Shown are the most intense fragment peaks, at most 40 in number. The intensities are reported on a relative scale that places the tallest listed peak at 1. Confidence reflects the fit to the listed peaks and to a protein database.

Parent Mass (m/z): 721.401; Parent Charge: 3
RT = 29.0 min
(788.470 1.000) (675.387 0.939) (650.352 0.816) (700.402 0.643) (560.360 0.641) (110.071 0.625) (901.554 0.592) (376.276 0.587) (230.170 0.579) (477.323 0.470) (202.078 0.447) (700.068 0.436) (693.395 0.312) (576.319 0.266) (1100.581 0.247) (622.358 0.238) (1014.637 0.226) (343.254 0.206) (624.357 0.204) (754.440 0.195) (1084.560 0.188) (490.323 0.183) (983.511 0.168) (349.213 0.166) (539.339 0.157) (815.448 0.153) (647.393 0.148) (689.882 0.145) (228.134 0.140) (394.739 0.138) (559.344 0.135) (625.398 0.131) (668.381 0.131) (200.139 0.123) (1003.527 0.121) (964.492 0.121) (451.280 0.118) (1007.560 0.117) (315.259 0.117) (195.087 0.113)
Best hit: [TMT6plex]-STTGVILLTNDGHM[Oxidation]TK[TMT6plex]
P(correct): 0.99
Modified residues: a TMT 6/10/11-plex tag on the N-terminus, oxidation on M14 and a TMT 6/10/11-plex tag on K16 | Formula: C87[13C]8H162N22[15N]2O30S | Explained intensity: 63% | Bonds covered: 8 of 15 | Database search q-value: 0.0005
Annotation: 788.470 is b6; 675.387 is b5; 700.402 is p-64(3+)+i; 560.360 is y3-64; 110.071 is immonium H; 901.554 is b7; 376.276 is y1; 230.170 is whole tag; 477.323 is y2; 700.068 is p-64(3+); 576.319 is b4; 1014.637 is b8; 624.357 is y3; 754.440 is y5-64; 1084.560 is y8-64; 983.511 is y7-64; 647.393 is a5

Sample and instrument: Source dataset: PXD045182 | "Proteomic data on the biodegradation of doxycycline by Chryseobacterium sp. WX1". The specimen is from Chryseobacterium sp. P567. Experimental condition: strain: WX1; material: cells; time: 24 h; medium: doxycycline degradation medium. Digestion was done with trypsin. Precursors were fragmented using HCD; instrument: Orbitrap Exploris 480.